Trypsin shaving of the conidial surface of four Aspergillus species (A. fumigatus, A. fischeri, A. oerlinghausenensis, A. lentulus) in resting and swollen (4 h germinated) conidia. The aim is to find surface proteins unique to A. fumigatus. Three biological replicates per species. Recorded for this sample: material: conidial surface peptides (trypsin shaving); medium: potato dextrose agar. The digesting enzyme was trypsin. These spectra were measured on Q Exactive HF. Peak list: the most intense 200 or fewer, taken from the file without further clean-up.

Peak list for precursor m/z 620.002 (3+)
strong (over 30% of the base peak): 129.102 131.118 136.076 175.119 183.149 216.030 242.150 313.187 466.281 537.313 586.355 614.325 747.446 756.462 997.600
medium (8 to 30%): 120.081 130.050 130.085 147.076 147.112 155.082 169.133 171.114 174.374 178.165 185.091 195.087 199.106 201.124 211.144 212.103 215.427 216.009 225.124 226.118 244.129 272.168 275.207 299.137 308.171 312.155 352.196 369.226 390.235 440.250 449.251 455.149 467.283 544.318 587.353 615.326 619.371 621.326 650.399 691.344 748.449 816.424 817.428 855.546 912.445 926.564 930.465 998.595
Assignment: RQESIPSGGAGAPLAPPPR
Chance of being right: 99%
Elemental formula: C80H132N26O25; Theoretical neutral mass: 1856.9857 Da; Neutral mass: 1856.984 Da
Fragment annotation: y_1 (175.119); y_2 (272.168); y_3 (369.226); y_4 (466.281); y_5 (537.313); y_6 (650.399); y_7 (747.446); b_5 (614.325); b_9 (912.445); y_3-NH3 (352.196); y_4-NH3 (449.251); int(GAP) (226.118); int(PSGG) (299.137); y_4 isotope (467.283); b_5 isotope (615.326); y_7 isotope (748.449)